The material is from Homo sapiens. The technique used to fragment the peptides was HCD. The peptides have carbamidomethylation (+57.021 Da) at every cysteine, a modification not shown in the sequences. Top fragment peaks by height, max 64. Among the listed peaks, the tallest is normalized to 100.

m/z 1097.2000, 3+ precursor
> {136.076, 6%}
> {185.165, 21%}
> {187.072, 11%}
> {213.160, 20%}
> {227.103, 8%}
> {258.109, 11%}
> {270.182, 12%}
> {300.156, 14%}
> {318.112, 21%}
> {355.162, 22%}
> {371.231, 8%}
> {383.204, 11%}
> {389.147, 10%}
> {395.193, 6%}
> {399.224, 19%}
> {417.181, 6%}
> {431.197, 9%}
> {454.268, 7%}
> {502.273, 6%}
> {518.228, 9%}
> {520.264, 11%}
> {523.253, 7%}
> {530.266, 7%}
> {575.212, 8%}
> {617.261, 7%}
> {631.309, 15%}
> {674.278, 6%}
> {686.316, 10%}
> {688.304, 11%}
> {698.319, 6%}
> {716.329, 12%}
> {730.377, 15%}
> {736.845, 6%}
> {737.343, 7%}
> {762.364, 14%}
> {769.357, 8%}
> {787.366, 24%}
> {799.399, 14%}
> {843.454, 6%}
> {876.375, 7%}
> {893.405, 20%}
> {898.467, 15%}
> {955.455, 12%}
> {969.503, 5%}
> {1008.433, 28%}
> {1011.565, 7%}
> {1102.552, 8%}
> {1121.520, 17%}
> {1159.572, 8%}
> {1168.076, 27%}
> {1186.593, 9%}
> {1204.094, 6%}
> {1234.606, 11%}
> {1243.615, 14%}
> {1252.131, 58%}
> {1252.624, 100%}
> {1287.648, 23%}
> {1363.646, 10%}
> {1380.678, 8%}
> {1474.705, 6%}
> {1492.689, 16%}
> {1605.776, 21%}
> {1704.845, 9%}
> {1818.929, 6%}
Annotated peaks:
  136.08 Imm-Y
  185.17 a2
  187.07 internal-GE
  213.16 b2
  227.10 internal-PE
  258.11 internal-EQ
  270.18 b3
  300.16 internal-LGE
  318.11 internal-GEM
  355.16 internal-PEQ
  371.23 a4
  383.20 y3
  389.15 internal-MGEA
  395.19 internal-PAPE
  399.22 b4
  431.20 internal-LGEM
  502.27 a5
  518.23 internal-PEQY
  520.26 y4
  523.25 internal-PAPEQ
  530.27 b5
  631.31 internal-PEQYL
  686.32 internal-PAPEQY
  698.32 b7-H2O
  716.33 b7
  730.38 internal-PEQYLV
  762.36 y6
  769.36 b8-H2O
  787.37 b8
  876.38 y7-NH3
  893.41 y7
  955.46 b10
  1008.43 y8
  1121.52 y9
  1159.57 y19-NH3++
  1168.08 y19++
  1234.61 y10
  1243.62 y21-NH3++
  1252.13 y21++
  1252.62 y21++ M+1
  1287.65 y22++
  1363.65 y11
  1380.68 y24++
  1492.69 y12
  1605.78 y13
  1704.85 y14
Candidate peptides:
#1 VLGEMGEAPAPEQYLVLEELIDMNQHHLN (prob. 99%)
Modified residues: none | Molecular formula: C144H225N37O47S2 | Explained intensity: 84% | Cleavages seen: 18 of 28 | From protein: Mevalonate kinase (MVK, Q03426) | Position in protein: 278-306 | Stretches of unproven order: V1-L2, G6-E7, P9-A10, P11-L15, N24-Q25, H27-N29